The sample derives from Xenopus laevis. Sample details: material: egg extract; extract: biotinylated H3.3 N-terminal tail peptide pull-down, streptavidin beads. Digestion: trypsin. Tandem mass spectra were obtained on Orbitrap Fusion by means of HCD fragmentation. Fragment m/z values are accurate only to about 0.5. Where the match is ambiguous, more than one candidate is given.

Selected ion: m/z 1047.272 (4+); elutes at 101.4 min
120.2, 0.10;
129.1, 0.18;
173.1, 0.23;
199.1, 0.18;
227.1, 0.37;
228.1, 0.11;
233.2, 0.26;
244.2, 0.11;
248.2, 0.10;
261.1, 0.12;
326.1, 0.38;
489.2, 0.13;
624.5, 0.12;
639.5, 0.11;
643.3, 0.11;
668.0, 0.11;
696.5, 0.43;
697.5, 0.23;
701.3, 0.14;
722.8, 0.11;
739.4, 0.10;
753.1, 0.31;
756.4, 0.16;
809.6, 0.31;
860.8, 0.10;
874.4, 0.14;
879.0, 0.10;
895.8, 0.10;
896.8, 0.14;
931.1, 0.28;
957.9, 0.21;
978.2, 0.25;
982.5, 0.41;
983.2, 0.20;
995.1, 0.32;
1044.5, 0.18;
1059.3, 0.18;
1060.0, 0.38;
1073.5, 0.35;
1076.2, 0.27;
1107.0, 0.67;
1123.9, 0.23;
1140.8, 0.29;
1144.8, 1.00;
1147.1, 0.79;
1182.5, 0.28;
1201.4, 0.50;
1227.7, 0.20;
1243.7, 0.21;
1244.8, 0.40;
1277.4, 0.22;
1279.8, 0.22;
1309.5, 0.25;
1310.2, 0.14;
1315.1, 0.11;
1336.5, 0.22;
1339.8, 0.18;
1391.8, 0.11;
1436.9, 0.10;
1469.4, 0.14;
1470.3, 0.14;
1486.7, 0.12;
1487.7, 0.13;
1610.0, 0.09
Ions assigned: 643.3 y5; 624.5 y11²⁺; 668.0 y12²⁺ +S; 1391.8 y13 +G; 696.5 y13²⁺; 753.1 y14²⁺ +I; 809.6 y15²⁺ +L; 931.1 y17²⁺ +NE; 995.1 y18²⁺ +Q; 1060.0 y19²⁺ +E; 1076.2 y29³⁺; 1309.5 y35³⁺; 261.1 b2 +FL; 1487.7 b13; 1470.3 b26²⁺; 233.2 a2; 120.2 imm F
Leading candidate: FLPEVYPDGFKGHTLSC[+47.9847]EEQNELIGSAASIYVALQRR
Confidence: 30%
Other possibilities: none of these (confidence 70%)